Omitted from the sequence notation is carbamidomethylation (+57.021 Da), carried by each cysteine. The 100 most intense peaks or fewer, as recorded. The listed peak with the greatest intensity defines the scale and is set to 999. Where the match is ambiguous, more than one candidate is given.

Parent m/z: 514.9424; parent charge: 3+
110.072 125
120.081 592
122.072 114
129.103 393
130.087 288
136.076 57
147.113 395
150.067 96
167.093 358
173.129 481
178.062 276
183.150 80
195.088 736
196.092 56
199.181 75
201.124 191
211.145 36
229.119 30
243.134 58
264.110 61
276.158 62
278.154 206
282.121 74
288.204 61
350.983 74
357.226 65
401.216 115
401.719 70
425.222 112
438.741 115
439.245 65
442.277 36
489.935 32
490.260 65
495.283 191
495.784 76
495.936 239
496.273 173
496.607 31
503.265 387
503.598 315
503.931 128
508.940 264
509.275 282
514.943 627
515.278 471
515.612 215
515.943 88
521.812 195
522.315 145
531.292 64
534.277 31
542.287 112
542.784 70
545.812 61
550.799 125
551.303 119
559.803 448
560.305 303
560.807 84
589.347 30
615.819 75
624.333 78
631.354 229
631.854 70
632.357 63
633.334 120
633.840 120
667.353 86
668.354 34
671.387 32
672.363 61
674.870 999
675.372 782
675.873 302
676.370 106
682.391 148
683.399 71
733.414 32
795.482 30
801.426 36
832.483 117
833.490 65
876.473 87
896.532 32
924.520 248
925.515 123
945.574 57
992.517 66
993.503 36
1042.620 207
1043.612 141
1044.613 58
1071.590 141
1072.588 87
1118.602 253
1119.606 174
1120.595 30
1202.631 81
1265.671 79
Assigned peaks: y1 +K = 147.113, y2 +M = 278.154, y3 +F = 425.222, y5 +LE = 667.353, y8 +PLD = 992.517, y10^2+ +LR = 631.354, y11^2+ +S = 674.870, y12^3+ +H = 495.936, b2 +GH = 195.088, b3 +S = 282.121, b5^2+ +LR = 276.158, b8 +PLD = 876.473, b8^2+ = 438.741, b9^2+ +L = 495.283, b10 +E = 1118.602, b10^2+ = 559.803, b11 +F = 1265.671, b11^2+ = 633.334, y1-H2O = 129.103, y1-NH3 = 130.087, b3-H2O = 264.110, b5-NH3 = 534.277, b10-H2O^2+ = 550.799, b11-H2O^2+ = 624.333, a2 = 167.093, precursor-H2O^3+ = 508.940, precursor^3+ = 514.943, internal SL-CO = 173.129, internal PL-CO = 183.150, internal SL = 201.124, internal PL = 211.145, internal LD = 229.119, internal LE = 243.134, internal SLR = 357.226, Imm-H = 110.072, Imm-F = 120.081, b2 isotope = 196.092, b8^2+ isotope = 439.245, b9^2+ isotope = 495.784, y12^3+ isotope = 496.273, y12^3+ 2nd isotope = 496.607, precursor-H2O^3+ isotope = 509.275, precursor^3+ isotope = 515.278, precursor^3+ 2nd isotope = 515.612, precursor^3+ 3rd isotope = 515.943, b10-H2O^2+ isotope = 551.303, b10^2+ isotope = 560.305, b10^2+ 2nd isotope = 560.807, y10^2+ isotope = 631.854, y10^2+ 2nd isotope = 632.357, b11^2+ isotope = 633.840, y5 isotope = 668.354, y11^2+ isotope = 675.372, y11^2+ 2nd isotope = 675.873, y11^2+ 3rd isotope = 676.370, b10 isotope = 1119.606
Putative peptide: GHSLRPLDLEFMK (50%) / GHSLRPLDIEFMK (50%)
The sequence fits with Ile and with Leu.
Measured neutral mass: 1541.805 Da

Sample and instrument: organism=Homo sapiens. The fragmentation method was HCD.